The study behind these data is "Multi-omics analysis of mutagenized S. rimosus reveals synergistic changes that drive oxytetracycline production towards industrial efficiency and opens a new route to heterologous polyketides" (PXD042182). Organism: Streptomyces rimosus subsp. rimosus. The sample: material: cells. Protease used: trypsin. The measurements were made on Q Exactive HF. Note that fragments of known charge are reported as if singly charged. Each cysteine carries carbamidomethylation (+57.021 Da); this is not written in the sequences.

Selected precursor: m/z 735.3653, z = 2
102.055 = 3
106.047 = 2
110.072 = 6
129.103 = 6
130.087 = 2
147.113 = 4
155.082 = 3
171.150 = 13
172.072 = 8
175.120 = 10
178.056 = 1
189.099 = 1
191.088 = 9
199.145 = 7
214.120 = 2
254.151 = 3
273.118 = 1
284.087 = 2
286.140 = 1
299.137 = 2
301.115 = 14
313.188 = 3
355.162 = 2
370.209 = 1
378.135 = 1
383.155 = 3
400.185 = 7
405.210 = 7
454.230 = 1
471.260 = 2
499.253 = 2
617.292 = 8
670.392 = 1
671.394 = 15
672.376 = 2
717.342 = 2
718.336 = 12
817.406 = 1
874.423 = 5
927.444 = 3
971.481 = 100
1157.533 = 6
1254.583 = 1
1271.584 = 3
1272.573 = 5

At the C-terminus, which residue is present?
Arginine, written R.

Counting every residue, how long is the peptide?
It contains 14 residues.

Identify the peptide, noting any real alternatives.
{"VVNGEPGVTPDTER": "firm"}

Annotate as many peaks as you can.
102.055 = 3 immonium E
106.047 = 2 ?
110.072 = 6 ?
129.103 = 6 ?
130.087 = 2 ?
147.113 = 4 ?
155.082 = 3 int. PG
171.150 = 13 a2
172.072 = 8 int. NG
175.120 = 10 y1
178.056 = 1 ?
189.099 = 1 ?
191.088 = 9 ?
199.145 = 7 b2
214.120 = 2 int. VN
254.151 = 3 int. PGV
273.118 = 1 ?
284.087 = 2 ?
286.140 = 1 ?
299.137 = 2 ?
301.115 = 14 int. NGE
313.188 = 3 b3
355.162 = 2 ?
370.209 = 1 b4
378.135 = 1 ?
383.155 = 3 ?
400.185 = 7 int. VNGE
405.210 = 7 y3
454.230 = 1 ?
471.260 = 2 a5
499.253 = 2 b5
617.292 = 8 y5
670.392 = 1 ?
671.394 = 15 ?
672.376 = 2 ?
717.342 = 2 ?
718.336 = 12 y6
817.406 = 1 y7
874.423 = 5 y8
927.444 = 3 ?
971.481 = 100 y9
1157.533 = 6 ?
1254.583 = 1 ?
1271.584 = 3 y12
1272.573 = 5 ?

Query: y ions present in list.
y1, y3, y5, y6, y7, y8, y9 and y12.